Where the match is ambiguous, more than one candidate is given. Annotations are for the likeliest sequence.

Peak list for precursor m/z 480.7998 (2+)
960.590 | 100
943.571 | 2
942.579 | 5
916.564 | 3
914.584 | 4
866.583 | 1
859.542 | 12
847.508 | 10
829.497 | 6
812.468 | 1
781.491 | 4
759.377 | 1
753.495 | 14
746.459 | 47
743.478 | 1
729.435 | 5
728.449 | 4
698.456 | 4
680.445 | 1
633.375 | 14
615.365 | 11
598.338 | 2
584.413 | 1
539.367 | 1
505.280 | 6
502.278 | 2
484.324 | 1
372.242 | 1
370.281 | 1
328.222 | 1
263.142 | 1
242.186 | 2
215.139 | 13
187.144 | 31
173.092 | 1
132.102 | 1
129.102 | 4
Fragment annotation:
132.102	y1 +L
263.142	y2 +M
505.280	y4 +KN
633.375	y5 +K
746.459	y6 +L
859.542	y7 +L
215.139	b2 +TL
328.222	b3 +L
584.413	b5 +KK
698.456	b6 +N
829.497	b7 +M
729.435	y6-17
680.445	b6-18
812.468	b7-17
187.144	a2
960.590	prec
242.186	int LK
370.281	int LKK
484.324	int LKKN
502.278	int KKNM
Proposed peptide: TLLKKNML, 99%
PTMs: none | Calculated monoisotopic mass: 959.5838 Da | Bond coverage: 7 of 7 | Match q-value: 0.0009 | Stretches of unproven order: none

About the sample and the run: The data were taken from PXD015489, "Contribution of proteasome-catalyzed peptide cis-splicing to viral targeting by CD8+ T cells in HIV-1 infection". The sample was sourced from Homo sapiens. Sample conditions: strain: C8166; material: T cell line cells; treatment: uninfected; extract: HLA class I-bound peptides (W6/32 immunoprecipitation). The peptides were analyzed without enzymatic digestion. Mass spectrometer: Orbitrap Fusion Lumos.